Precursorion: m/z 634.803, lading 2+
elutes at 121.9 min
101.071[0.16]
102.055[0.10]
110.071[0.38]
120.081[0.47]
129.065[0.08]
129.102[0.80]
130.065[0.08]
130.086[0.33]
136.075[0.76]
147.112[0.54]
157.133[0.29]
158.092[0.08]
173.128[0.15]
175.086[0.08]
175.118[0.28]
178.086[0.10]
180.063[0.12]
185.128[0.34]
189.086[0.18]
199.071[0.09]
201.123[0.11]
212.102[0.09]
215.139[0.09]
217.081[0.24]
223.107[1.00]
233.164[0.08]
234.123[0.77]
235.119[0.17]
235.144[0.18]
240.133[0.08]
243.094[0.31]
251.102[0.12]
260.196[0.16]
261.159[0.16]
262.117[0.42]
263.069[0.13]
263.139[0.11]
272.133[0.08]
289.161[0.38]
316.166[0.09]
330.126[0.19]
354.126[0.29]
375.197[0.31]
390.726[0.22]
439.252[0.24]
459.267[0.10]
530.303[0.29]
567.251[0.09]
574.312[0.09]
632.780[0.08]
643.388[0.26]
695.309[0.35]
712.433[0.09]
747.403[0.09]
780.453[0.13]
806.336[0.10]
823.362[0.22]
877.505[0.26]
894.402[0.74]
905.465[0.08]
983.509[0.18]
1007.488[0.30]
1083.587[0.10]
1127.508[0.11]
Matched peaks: a2 = 234.123, immonium Y = 136.075, y8 = 894.402, immonium F = 120.081, b2 = 262.117, y2 = 289.161, y6 = 695.309, b3 = 375.197, y9 = 1007.488, y1 = 175.118, y7 = 823.362, immonium Q = 101.071, y7-NH3 = 806.336, y4 = 567.251, y2-NH3 = 272.133, y1-NH3 = 158.092
ID: NFIAQGAYDNR
Conf.: 0.99
Calculated monoisotopic mass: 1267.5945 Da; Bonds covered: 7 of 10; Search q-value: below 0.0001; Protein: Vacuolar proton pump subunit B (atp6v1ba, Q8QHA7); Residues: 452-462; Precursor neutral mass: 1267.591 Da

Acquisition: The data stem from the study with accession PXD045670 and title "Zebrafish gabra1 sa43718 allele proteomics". The material is from Danio rerio. Sample conditions: material: whole brain homogenate. The enzyme used for digestion was trypsin. Acquisition instrument: Q Exactive.